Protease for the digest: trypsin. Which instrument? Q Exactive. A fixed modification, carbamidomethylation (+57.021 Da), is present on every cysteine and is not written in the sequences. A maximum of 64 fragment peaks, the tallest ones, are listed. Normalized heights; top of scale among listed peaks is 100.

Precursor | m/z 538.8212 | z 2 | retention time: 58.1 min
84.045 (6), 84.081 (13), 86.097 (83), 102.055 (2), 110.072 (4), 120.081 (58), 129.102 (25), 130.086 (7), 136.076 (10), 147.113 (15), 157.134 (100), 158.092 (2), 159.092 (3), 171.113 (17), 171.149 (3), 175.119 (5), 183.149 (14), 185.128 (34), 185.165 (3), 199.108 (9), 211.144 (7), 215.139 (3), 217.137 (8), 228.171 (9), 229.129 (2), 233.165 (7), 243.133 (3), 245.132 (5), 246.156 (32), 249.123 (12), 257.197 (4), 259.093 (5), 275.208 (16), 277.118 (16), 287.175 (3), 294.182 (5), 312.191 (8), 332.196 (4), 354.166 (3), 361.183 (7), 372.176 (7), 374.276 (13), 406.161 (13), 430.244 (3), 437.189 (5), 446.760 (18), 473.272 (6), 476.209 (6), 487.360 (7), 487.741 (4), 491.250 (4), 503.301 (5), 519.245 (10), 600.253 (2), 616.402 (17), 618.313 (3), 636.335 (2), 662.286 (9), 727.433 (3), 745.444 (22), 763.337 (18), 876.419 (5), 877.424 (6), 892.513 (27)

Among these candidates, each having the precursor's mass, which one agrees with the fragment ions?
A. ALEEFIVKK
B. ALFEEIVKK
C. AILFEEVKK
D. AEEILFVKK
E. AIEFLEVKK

B; ALFEEIVKK. Counting the matched b and y ions gives 8 for A, 11 for B, 7 for C, 4 for D and 8 for E.

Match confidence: 99%
Peak assignments:
84.045,immonium E-H2O
84.081,immonium K-NH3
86.097,immonium L/I
102.055,immonium E
120.081,immonium F
129.102,y1-H2O
130.086,y1-NH3
147.113,y1
157.134,a2
185.128,b2
215.139,EI-CO internal
228.171,VK internal
243.133,EI internal
249.123,FE-CO internal
257.197,y2-H2O
259.093,EE internal
275.208,y2
277.118,FE internal
332.196,b3
354.166,EEI-H2O internal
372.176,EEI internal
374.276,y3
406.161,FEE internal
446.760,y7++
487.360,y4
503.301,y8++
519.245,LFEE internal
616.402,y5
727.433,y6-H2O
745.444,y6
892.513,y7